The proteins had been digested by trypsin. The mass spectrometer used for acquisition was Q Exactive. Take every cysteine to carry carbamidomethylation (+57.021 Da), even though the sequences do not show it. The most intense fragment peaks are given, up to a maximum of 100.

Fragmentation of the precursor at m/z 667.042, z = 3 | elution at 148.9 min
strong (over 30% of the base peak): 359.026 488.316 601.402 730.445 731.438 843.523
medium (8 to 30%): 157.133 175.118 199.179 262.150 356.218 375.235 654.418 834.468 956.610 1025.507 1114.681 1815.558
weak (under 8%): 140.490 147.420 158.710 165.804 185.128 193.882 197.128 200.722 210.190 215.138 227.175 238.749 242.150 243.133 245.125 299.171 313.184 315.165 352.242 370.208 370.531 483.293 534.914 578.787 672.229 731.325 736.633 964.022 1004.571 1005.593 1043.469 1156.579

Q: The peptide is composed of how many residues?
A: A total of 19 residues.

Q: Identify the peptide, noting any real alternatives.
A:
#1 AIQGLGTDESALIEILLSR | near certain, 99%

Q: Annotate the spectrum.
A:
* 157.133 = a(2)
* 175.118 = y(1)
* 185.128 = b(2)
* 199.179 = int. LI-CO
* 215.138 = int. IE-CO
* 227.175 = int. LI
* 242.150 = int. IQ
* 243.133 = int. IE
* 245.125 = y(2)-NH3
* 262.150 = y(2)
* 299.171 = int. IQG
* 313.184 = b(3)
* 356.218 = int. LIE
* 370.208 = b(4)
* 375.235 = y(3)
* 483.293 = b(5)
* 488.316 = y(4)
* 601.402 = y(5)
* 730.445 = y(6)
* 843.523 = y(7)
* 956.610 = y(8)
* 1114.681 = y(10)
* 1156.579 = b(12)

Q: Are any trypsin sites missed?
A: No.